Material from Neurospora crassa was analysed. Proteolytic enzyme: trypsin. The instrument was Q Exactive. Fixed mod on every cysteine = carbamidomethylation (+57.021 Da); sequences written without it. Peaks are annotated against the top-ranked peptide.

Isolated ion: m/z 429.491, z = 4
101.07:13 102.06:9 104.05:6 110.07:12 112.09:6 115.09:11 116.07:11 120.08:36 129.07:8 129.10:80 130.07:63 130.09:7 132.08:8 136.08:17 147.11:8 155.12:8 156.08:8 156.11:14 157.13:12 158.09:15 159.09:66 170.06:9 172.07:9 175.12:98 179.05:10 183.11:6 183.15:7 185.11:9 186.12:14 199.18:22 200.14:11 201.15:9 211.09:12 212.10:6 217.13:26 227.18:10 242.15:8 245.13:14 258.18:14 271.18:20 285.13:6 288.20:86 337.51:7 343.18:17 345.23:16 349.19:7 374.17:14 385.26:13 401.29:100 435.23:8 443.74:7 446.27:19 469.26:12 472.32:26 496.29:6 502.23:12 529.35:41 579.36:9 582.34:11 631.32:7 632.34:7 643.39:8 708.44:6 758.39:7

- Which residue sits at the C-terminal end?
  R, that is, arginine.

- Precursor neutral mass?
  With 1.00728 as the proton mass, (m/z − 1.00728) × 4 = 1713.935 Da.

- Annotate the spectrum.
    175.12 y(1) +R
  288.20 y(2) +L
  401.29 y(3) +L
  201.15 y(3)²⁺
  472.32 y(4) +A
  529.35 y(5) +G
  643.39 y(6) +N
  200.14 b(2) +KA
  385.26 b(4) +GK
  443.74 b(8)²⁺
  158.09 y(1)-NH3
  271.18 y(2)-NH3
  183.11 b(2)-NH3
  120.08 b(3)-H2O²⁺
  435.23 b(8)-NH3²⁺
  129.07 int. AG
  172.07 int. NG
  186.12 int. GK
  199.18 int. LL-CO
  217.13 int. PF-CO
  227.18 int. LL
  242.15 int. GAL
  245.13 int. PF
  374.17 int. PFE
  502.23 int. PFEQ
  101.07 Q immonium
  102.06 E immonium
  112.09 R-NH3 immonium
  159.09 W immonium

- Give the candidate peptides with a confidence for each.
  KAGKPFEQWNGALLR
Est. probability: 0.99